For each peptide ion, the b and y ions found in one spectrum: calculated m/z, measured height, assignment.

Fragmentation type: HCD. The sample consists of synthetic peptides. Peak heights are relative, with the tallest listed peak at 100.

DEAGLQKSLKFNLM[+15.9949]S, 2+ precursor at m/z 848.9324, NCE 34
MZ 106.0499 INT 5 y1
MZ 245.0768 INT 100 b2
MZ 253.0853 INT 57 y2
MZ 316.1139 INT 39 b3
MZ 366.1693 INT 19 y3
MZ 373.1354 INT 96 b4
MZ 480.2122 INT 5 y4
MZ 486.2195 INT 32 b5
MZ 535.7957 INT 3 b10^2+
MZ 606.3263 INT 5 y10^2+
MZ 609.3299 INT 12 b11^2+
MZ 614.2780 INT 12 b6
MZ 627.2807 INT 4 y5
MZ 666.3513 INT 12 b12^2+
MZ 691.3790 INT 18 y12^2+
MZ 722.8934 INT 8 b13^2+
MZ 726.8976 INT 14 y13^2+
MZ 755.3756 INT 17 y6
MZ 791.4189 INT 8 y14^2+
MZ 796.4111 INT 8 b14^2+
MZ 829.4050 INT 17 b8
MZ 868.4597 INT 8 y7
MZ 942.4891 INT 21 b9
MZ 955.4918 INT 18 y8
MZ 1070.5841 INT 9 b10
MZ 1083.5867 INT 14 y9
MZ 1211.6453 INT 6 y10
MZ 1217.6525 INT 6 b11
MZ 1331.6954 INT 5 b12

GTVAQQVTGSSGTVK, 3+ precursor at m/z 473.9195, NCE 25
MZ 159.0764 INT 54 b2
MZ 329.1819 INT 13 b4
MZ 368.6954 INT 9 y8^2+
MZ 457.2405 INT 18 b5
MZ 491.2824 INT 14 y5
MZ 546.2882 INT 14 y11^2+
MZ 585.2991 INT 42 b6
MZ 635.3359 INT 38 y7
MZ 736.3835 INT 100 y8
MZ 835.4520 INT 22 y9
MZ 963.5106 INT 12 y10

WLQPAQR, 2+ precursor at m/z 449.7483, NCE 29
MZ 175.1190 INT 8 y1
MZ 236.1373 INT 2 y4^2+
MZ 300.1707 INT 21 b2
MZ 303.1775 INT 3 y2
MZ 374.2146 INT 5 y3
MZ 428.2292 INT 5 b3
MZ 471.2674 INT 100 y4
MZ 599.3260 INT 61 y5
MZ 712.4100 INT 33 y6

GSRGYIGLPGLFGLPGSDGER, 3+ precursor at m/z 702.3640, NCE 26
MZ 359.1617 INT 35 y7^2+
MZ 361.1830 INT 4 y3
MZ 402.7218 INT 1 b8^2+
MZ 415.7038 INT 3 y8^2+
MZ 451.2481 INT 2 b9^2+
MZ 479.7589 INT 9 b10^2+
MZ 517.7487 INT 3 y10^2+
MZ 536.3009 INT 11 b11^2+
MZ 563.2420 INT 1 y5
MZ 609.8351 INT 9 b12^2+
MZ 620.2634 INT 4 y6
MZ 634.3307 INT 2 b6
MZ 638.3458 INT 30 b13^2+
MZ 651.3279 INT 23 y13^2+
MZ 691.3522 INT 3 b7
MZ 694.8879 INT 14 b14^2+
MZ 717.3162 INT 100 y7
MZ 804.4363 INT 31 b8
MZ 830.4003 INT 4 y8
MZ 887.4218 INT 25 y9
MZ 958.5105 INT 9 b10
MZ 1034.4901 INT 13 y10
MZ 1071.5946 INT 10 b11
MZ 1204.5957 INT 1 y12
MZ 1218.6630 INT 1 b12
MZ 1275.6844 INT 9 b13
MZ 1301.6484 INT 2 y13
MZ 1388.7686 INT 8 b14

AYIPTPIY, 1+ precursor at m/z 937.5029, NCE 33
MZ 235.1077 INT 23 b2
MZ 295.1652 INT 7 y2
MZ 348.1918 INT 6 b3
MZ 392.2180 INT 100 y3
MZ 445.2445 INT 2 b4
MZ 493.2657 INT 14 y4
MZ 546.2922 INT 3 b5
MZ 590.3184 INT 22 y5
MZ 643.3450 INT 2 b6
MZ 703.4025 INT 2 y6

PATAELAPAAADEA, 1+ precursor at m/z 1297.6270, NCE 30
MZ 169.0972 INT 32 b2
MZ 219.0975 INT 5 y2
MZ 270.1448 INT 33 b3
MZ 334.1245 INT 4 y3
MZ 341.1819 INT 8 b4
MZ 405.1616 INT 12 y4
MZ 470.2245 INT 21 b5
MZ 476.1987 INT 5 y5
MZ 583.3086 INT 97 b6
MZ 644.2886 INT 59 y7
MZ 654.3457 INT 100 b7
MZ 751.3985 INT 11 b8
MZ 822.4356 INT 9 b9
MZ 893.4727 INT 6 b10
MZ 1208.5793 INT 3 b13

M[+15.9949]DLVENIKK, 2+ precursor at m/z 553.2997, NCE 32
MZ 147.1128 INT 34 y1
MZ 263.0696 INT 100 b2
MZ 275.2078 INT 40 y2
MZ 365.7265 INT 3 y6^2+
MZ 376.1537 INT 97 b3
MZ 388.2918 INT 11 y3
MZ 422.2686 INT 14 y7^2+
MZ 475.2221 INT 12 b4
MZ 479.7820 INT 3 y8^2+
MZ 502.3347 INT 26 y4
MZ 604.2647 INT 4 b5
MZ 631.3774 INT 76 y5
MZ 718.3076 INT 4 b6
MZ 730.4457 INT 98 y6
MZ 831.3917 INT 6 b7
MZ 843.5298 INT 45 y7
MZ 958.5568 INT 23 y8

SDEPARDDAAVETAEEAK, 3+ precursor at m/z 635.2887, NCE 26
MZ 147.1128 INT 4 y1
MZ 203.0663 INT 28 b2
MZ 218.1499 INT 9 y2
MZ 324.6636 INT 3 y6^2+
MZ 332.1089 INT 16 b3
MZ 347.1925 INT 8 y3
MZ 389.1849 INT 3 y7^2+
MZ 438.7191 INT 12 y8^2+
MZ 443.6805 INT 2 b8^2+
MZ 474.2376 INT 1 y9^2+
MZ 476.2351 INT 13 y4
MZ 479.1991 INT 21 b9^2+
MZ 514.7176 INT 37 b10^2+
MZ 547.2722 INT 24 y5
MZ 564.2518 INT 13 b11^2+
MZ 628.7731 INT 7 b12^2+
MZ 648.3199 INT 68 y6
MZ 656.2998 INT 3 b6
MZ 679.2969 INT 4 b13^2+
MZ 738.3522 INT 3 y14^2+
MZ 777.3625 INT 100 y7
MZ 786.8787 INT 78 y15^2+
MZ 851.4000 INT 24 y16^2+
MZ 876.4309 INT 34 y8
MZ 886.3537 INT 6 b8
MZ 908.9134 INT 2 y17^2+
MZ 947.4680 INT 8 y9
MZ 957.3908 INT 24 b9
MZ 1028.4280 INT 86 b10
MZ 1127.4963 INT 17 b11
MZ 1256.5389 INT 1 b12

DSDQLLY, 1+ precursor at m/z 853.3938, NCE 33
MZ 182.0812 INT 6 y1
MZ 203.0663 INT 27 b2
MZ 295.1652 INT 7 y2
MZ 318.0932 INT 31 b3
MZ 446.1518 INT 100 b4
MZ 559.2358 INT 69 b5
MZ 672.3199 INT 7 b6

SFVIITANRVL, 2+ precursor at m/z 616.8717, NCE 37
MZ 231.1703 INT 2 y2
MZ 235.1077 INT 100 b2
MZ 334.1761 INT 58 b3
MZ 387.2714 INT 3 y3
MZ 447.2602 INT 8 b4
MZ 501.3144 INT 10 y4
MZ 572.3515 INT 22 y5
MZ 573.3557 INT 6 y10^2+
MZ 673.3992 INT 81 y6
MZ 786.4832 INT 81 y7
MZ 899.5673 INT 51 y8
MZ 998.6357 INT 17 y9
MZ 1002.5731 INT 2 b9

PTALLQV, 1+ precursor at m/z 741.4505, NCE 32
MZ 199.1077 INT 11 b2
MZ 246.1448 INT 11 y2
MZ 270.1448 INT 69 b3
MZ 359.2289 INT 6 y3
MZ 383.2289 INT 100 b4
MZ 472.3130 INT 2 y4
MZ 496.3130 INT 34 b5
MZ 624.3715 INT 16 b6